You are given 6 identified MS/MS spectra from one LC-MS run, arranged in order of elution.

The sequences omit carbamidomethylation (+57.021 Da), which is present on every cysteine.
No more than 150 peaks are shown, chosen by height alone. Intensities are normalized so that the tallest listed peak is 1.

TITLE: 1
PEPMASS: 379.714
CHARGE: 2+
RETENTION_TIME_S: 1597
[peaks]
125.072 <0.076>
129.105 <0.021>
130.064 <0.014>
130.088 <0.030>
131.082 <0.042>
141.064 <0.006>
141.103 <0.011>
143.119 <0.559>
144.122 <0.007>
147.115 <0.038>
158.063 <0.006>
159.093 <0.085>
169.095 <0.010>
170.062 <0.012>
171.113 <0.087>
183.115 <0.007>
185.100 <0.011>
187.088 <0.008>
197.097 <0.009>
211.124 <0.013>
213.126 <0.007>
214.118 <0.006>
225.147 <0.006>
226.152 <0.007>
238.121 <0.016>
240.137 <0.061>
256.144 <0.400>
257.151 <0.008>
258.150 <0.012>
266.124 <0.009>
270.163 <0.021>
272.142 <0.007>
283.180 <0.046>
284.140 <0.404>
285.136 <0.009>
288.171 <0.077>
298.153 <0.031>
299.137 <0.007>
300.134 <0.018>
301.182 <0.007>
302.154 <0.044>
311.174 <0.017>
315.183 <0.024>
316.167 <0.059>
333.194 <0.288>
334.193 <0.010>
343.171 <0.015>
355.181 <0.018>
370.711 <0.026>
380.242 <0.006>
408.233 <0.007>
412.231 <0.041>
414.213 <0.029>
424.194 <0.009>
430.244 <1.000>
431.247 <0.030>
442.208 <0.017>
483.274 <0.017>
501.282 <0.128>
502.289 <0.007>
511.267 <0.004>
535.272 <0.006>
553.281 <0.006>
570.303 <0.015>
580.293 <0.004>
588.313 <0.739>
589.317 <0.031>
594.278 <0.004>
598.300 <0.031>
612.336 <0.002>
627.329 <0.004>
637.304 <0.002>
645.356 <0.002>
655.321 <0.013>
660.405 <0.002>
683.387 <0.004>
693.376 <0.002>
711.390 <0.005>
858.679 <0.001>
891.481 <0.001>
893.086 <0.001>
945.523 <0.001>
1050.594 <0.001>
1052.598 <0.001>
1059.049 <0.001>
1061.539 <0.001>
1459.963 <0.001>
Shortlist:
- GLSAPWK 99%
Annotated peaks: 130.088 (y1-NH3), 143.119 (a2), 144.122 (a2 13C), 147.115 (y1), 159.093 (imm(W)), 171.113 (b2), 240.137 (b3-H2O), 256.144 (internal-PW-CO), 258.150 (b3), 284.140 (internal-PW), 311.174 (b4-H2O), 315.183 (y2-H2O), 316.167 (y2-NH3), 333.194 (y2), 370.711 (precursor-H2O(2+)), 408.233 (b5-H2O), 430.244 (y3), 431.247 (y3 13C), 442.208 (internal-SAPW), 483.274 (y4-H2O), 501.282 (y4), 502.289 (y4 13C), 570.303 (y5-H2O), 588.313 (y5), 589.317 (y5 13C), 683.387 (y6-H2O)

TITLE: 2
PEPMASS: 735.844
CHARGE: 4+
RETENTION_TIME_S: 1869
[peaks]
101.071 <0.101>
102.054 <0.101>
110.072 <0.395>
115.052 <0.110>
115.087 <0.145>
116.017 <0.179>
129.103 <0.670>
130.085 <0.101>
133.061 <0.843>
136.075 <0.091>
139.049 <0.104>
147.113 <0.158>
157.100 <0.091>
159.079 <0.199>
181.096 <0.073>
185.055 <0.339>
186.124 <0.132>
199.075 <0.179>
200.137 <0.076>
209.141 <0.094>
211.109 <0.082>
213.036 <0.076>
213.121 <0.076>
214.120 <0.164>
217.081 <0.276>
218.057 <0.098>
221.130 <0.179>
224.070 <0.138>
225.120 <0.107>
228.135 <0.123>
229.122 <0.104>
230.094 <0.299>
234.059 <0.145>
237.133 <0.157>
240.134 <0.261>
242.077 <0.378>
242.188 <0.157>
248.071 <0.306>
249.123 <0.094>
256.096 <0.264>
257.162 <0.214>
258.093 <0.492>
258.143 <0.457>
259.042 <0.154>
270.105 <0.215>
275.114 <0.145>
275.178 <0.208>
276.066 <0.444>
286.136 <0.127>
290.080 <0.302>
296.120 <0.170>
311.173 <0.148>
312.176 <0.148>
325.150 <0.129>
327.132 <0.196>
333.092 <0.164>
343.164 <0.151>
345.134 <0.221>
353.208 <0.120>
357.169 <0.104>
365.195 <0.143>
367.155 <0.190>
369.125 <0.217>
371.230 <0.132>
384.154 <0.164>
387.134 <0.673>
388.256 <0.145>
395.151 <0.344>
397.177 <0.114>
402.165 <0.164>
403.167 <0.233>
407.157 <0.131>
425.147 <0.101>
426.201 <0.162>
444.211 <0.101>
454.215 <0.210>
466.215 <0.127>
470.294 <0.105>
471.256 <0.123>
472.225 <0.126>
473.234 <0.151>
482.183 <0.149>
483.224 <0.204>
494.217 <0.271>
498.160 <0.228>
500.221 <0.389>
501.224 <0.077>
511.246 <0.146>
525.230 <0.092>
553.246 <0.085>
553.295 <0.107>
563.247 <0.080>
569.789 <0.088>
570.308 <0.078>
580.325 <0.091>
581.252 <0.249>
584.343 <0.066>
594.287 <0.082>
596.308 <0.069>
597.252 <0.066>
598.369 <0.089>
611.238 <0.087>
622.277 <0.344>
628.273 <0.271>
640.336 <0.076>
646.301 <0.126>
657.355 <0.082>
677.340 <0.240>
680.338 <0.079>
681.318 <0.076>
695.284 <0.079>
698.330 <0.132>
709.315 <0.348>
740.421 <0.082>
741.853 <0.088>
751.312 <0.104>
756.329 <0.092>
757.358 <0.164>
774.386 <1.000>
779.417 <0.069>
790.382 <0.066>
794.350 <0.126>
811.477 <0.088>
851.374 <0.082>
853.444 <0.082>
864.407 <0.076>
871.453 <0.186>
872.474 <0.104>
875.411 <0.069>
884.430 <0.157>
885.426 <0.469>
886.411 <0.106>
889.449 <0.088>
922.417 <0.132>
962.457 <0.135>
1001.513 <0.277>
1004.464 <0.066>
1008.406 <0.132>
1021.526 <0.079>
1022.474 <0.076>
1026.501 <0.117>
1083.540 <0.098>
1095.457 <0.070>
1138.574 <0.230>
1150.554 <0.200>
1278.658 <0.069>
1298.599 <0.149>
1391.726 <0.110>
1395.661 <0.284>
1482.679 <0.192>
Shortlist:
- DCGSEAGVIKEVNVSPCHVQPCELQK 99%
Annotated peaks: 101.071 (imm(Q)), 102.054 (imm(E)), 110.072 (imm(H)), 129.103 (y1-H2O), 130.085 (y1-NH3), 147.113 (y1), 228.135 (internal-AGV), 248.071 (a2), 257.162 (y2-H2O), 258.143 (y2-NH3), 276.066 (b2), 325.150 (internal-EVN-H2O), 333.092 (b3), 343.164 (internal-EVN), 365.195 (internal-HVQ), 369.125 (internal-PCE-H2O), 371.230 (y3-NH3), 387.134 (internal-PCE), 388.256 (y3), 395.151 (internal-PCH), 403.167 (internal-CEL), 471.256 (internal-KEVN), 482.183 (internal-SPCH), 494.217 (internal-PCHV), 500.221 (internal-PCEL), 501.224 (internal-PCEL 13C), 569.789 (y9(2+)), 622.277 (internal-PCHVQ), 677.340 (y5), 698.330 (y11(2+)), 741.853 (y12(2+)), 757.358 (y6-NH3), 774.386 (y6), 884.430 (y7-H2O), 885.426 (y7-NH3), 962.457 (y16(2+)), 1001.513 (y8), 1026.501 (y17(2+)), 1138.574 (y9), 1298.599 (y10), 1395.661 (y11), 1482.679 (y12)

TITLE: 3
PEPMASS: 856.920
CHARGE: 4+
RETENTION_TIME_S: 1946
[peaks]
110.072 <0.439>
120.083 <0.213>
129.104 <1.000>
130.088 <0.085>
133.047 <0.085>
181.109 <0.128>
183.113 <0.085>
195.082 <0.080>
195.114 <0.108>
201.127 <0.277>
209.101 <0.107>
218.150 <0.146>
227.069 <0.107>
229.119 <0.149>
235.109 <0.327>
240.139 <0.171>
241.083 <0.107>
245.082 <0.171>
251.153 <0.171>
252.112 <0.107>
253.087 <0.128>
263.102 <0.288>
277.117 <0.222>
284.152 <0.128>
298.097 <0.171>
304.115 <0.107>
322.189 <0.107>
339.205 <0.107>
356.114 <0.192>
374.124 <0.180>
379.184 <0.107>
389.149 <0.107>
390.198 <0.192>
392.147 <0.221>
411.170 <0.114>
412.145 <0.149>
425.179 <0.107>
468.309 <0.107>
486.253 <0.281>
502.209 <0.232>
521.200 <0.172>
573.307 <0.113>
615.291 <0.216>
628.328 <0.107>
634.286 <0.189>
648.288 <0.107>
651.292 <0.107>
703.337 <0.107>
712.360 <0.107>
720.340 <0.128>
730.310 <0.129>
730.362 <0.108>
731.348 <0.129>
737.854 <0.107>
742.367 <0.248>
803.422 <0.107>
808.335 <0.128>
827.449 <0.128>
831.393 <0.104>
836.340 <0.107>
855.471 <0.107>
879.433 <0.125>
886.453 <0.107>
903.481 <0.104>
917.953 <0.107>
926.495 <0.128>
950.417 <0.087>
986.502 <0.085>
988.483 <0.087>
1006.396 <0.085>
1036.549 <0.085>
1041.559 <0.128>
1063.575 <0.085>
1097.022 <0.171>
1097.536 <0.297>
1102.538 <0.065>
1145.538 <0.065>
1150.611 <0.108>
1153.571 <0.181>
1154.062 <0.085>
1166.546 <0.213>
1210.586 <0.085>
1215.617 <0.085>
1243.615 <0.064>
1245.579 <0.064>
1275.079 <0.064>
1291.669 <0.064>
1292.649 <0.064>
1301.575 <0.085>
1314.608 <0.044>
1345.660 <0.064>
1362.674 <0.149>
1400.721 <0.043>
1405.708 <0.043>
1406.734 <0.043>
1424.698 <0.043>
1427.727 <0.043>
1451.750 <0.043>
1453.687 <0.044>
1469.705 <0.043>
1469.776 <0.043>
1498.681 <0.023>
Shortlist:
- DLKEEDFELLCLDGTRKPVSEAHNCHLAK 90%
Annotated peaks: 110.072 (imm(H)), 120.083 (imm(F)), 129.104 (y1-H2O), 130.088 (y1-NH3), 201.127 (a2), 218.150 (y2), 229.119 (b2), 322.189 (internal-HLA), 339.205 (b3-H2O), 389.149 (internal-CLD), 392.147 (internal-EDF), 425.179 (internal-SEAH), 486.253 (b4), 615.291 (b5), 628.328 (y5), 742.367 (y6), 879.433 (y7), 1097.022 (y19(2+)), 1153.571 (y20(2+)), 1166.546 (y10), 1362.674 (y12), 1405.708 (y24(2+))

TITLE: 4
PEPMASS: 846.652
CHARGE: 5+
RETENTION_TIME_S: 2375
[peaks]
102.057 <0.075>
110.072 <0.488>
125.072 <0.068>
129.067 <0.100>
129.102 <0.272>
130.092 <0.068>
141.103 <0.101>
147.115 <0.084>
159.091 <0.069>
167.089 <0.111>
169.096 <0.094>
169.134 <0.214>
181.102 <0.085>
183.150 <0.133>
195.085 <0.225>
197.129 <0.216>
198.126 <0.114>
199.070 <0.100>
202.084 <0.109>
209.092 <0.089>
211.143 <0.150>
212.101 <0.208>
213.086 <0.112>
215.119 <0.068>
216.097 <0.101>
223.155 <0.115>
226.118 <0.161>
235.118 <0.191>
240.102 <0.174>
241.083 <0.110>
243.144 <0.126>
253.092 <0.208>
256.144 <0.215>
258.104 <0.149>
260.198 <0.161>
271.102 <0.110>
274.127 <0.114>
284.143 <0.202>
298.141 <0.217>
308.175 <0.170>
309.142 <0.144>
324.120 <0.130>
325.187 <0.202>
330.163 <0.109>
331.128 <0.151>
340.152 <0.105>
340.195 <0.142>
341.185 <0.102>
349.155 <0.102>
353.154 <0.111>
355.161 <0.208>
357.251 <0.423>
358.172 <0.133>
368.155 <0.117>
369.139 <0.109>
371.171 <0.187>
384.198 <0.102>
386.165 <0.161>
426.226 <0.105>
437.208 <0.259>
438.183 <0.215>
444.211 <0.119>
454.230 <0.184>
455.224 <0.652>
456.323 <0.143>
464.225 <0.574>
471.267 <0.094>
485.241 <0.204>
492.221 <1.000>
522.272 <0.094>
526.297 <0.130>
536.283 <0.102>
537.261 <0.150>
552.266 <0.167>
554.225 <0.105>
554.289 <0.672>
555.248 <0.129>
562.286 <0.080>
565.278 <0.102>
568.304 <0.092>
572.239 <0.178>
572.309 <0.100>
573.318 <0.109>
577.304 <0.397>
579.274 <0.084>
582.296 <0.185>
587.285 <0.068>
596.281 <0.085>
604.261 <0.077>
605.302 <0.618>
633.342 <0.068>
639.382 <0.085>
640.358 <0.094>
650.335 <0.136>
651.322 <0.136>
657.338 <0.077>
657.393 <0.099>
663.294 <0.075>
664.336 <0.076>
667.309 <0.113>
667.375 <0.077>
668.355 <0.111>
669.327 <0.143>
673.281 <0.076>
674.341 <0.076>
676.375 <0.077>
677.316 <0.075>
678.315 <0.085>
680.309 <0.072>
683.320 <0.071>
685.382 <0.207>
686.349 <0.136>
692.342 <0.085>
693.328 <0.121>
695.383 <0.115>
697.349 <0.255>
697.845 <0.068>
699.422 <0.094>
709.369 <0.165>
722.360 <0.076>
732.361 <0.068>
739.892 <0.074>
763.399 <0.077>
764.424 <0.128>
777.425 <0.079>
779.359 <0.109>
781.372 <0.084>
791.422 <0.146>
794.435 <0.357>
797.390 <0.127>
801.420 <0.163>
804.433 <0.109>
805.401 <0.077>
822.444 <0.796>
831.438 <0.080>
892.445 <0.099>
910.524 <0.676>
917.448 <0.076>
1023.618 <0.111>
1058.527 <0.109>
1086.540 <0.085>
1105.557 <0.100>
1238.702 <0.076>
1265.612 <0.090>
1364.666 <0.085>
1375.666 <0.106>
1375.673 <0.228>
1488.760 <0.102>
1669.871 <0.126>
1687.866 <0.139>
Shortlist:
- KNSELIHPWSNSIISVPAEGHIPVQEQSQIPNKDVPLK 90%
Annotated peaks: 110.072 (imm(H)), 129.102 (y1-H2O), 147.115 (y1), 159.091 (imm(W)), 226.118 (b2-NH3), 243.144 (b2), 260.198 (y2), 298.141 (internal-PAE), 325.187 (internal-PVQ), 330.163 (internal-SEL), 340.195 (internal-PNK), 355.161 (internal-PAEG), 357.251 (y3), 358.172 (internal-NKD), 368.155 (internal-QEQ-H2O), 371.171 (internal-PWS), 386.165 (internal-QEQ), 444.211 (internal-NSEL), 454.230 (internal-PVQE), 455.224 (internal-PNKD), 456.323 (y4), 492.221 (internal-PAEGH), 554.289 (b5-H2O), 572.309 (b5), 605.302 (internal-PAEGHI), 657.393 (a6), 667.375 (b6-H2O), 668.355 (b6-NH3), 685.382 (b6), 697.349 (b12(2+)), 697.845 (b12(2+) 13C), 739.892 (y13-NH3(2+)), 801.420 (b14-H2O(2+)), 804.433 (b7-H2O), 822.444 (b7), 910.524 (y8), 1023.618 (y9), 1105.557 (b9), 1238.702 (y11), 1375.673 (b12-H2O), 1488.760 (b13-H2O)

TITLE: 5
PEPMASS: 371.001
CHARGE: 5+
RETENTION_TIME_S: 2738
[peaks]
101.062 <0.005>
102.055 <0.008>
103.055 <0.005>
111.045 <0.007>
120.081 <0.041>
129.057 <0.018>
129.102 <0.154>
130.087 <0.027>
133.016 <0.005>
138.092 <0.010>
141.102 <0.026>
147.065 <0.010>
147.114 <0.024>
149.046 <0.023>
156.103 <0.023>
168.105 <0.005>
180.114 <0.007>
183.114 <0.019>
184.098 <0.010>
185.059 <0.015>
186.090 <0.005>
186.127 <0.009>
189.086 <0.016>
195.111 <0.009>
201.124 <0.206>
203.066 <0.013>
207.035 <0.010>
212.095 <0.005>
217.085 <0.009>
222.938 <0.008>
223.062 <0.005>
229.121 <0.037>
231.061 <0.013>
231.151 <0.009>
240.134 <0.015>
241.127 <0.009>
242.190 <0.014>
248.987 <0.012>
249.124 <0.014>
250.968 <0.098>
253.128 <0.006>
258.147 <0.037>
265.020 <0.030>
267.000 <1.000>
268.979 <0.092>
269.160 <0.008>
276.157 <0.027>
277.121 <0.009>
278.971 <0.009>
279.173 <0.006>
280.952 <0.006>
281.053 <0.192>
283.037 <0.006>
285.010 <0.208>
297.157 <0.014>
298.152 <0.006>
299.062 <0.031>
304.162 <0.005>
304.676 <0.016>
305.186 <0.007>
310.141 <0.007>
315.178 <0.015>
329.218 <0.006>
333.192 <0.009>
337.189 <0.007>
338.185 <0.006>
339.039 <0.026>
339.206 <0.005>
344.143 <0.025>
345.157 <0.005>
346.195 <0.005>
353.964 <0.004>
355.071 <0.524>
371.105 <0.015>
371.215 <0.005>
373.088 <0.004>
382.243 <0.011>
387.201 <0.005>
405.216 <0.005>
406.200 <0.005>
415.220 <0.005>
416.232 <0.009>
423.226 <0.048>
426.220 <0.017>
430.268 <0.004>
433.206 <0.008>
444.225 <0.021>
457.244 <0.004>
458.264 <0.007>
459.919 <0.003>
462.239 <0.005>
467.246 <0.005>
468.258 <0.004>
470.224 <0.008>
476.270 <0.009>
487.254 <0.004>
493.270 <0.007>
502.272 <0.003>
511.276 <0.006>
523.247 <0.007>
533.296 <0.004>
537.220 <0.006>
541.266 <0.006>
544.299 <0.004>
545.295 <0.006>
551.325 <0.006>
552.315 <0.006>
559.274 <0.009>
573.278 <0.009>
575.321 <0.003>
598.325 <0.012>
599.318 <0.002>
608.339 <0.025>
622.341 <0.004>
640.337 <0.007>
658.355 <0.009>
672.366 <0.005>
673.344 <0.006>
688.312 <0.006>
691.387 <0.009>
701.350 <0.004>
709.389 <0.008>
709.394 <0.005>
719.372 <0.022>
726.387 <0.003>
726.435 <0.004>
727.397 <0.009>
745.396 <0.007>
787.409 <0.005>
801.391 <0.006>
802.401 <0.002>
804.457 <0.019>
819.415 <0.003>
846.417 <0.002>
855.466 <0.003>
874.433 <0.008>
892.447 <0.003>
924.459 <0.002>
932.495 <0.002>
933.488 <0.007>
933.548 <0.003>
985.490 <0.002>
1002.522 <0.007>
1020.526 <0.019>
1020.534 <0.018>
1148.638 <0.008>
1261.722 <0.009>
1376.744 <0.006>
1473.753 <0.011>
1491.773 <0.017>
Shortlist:
- DLLDDLKSELTGKFEK 90%
Annotated peaks: 102.055 (imm(E)), 120.081 (imm(F)), 129.102 (y1-H2O), 130.087 (y1-NH3), 147.114 (y1), 201.124 (a2), 229.121 (b2), 258.147 (y2-H2O), 276.157 (y2), 304.676 (y5(2+)), 346.195 (y6-H2O(2+)), 405.216 (y3-H2O), 406.200 (y3-NH3), 423.226 (y3), 551.325 (y4), 575.321 (y10-NH3(2+)), 608.339 (y5), 691.387 (y6-H2O), 709.394 (y6), 1020.534 (y9-H2O), 1148.638 (y10-H2O), 1261.722 (y11-H2O), 1376.744 (y12-H2O), 1491.773 (y13-H2O)

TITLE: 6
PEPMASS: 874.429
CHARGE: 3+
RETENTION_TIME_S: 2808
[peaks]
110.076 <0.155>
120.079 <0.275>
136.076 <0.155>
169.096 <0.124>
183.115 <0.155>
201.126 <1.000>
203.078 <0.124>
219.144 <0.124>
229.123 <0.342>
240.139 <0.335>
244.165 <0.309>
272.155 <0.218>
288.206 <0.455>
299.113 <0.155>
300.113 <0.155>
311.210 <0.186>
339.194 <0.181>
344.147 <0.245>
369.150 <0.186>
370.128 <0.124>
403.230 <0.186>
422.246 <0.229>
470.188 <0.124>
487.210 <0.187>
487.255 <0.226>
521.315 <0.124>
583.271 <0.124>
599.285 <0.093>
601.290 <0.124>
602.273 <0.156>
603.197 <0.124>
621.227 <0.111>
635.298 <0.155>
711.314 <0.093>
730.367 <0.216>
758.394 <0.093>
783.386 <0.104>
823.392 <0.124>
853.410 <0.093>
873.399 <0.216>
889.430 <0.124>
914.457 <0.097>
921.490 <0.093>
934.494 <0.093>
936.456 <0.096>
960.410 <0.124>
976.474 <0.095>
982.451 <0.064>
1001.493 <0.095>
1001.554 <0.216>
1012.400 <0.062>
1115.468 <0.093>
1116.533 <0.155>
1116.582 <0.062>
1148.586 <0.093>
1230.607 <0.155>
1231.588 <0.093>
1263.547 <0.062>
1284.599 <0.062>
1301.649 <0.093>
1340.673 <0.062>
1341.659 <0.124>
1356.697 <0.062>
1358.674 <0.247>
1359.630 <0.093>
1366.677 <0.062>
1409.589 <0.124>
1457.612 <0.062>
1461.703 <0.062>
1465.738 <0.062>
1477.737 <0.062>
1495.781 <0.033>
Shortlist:
- DLDSPAAVTVFFGANDSALKDENPK 90%
Annotated peaks: 120.079 (imm(F)), 201.126 (a2), 229.123 (b2), 244.165 (y2), 344.147 (b3), 487.255 (y4), 602.273 (y5), 730.367 (y6), 976.474 (y18(2+)), 1001.493 (b20-H2O(2+)), 1116.533 (y10), 1116.582 (b11), 1230.607 (y11), 1284.599 (y12-NH3), 1301.649 (y12), 1340.673 (y13-H2O), 1341.659 (y13-NH3), 1358.674 (y13)

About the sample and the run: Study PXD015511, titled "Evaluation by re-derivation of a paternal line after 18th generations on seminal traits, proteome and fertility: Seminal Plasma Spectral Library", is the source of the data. The sample was sourced from Oryctolagus cuniculus. Pooled seminal plasma was resolved by 1D SDS-PAGE into 5 slices, in-gel trypsin digested, and analysed by nano-LC (C18, 30 min gradient) on a TripleTOF 5600 in data-dependent acquisition for a spectral library. Peptides were generated by digestion with trypsin. Recorded on TripleTOF 5600.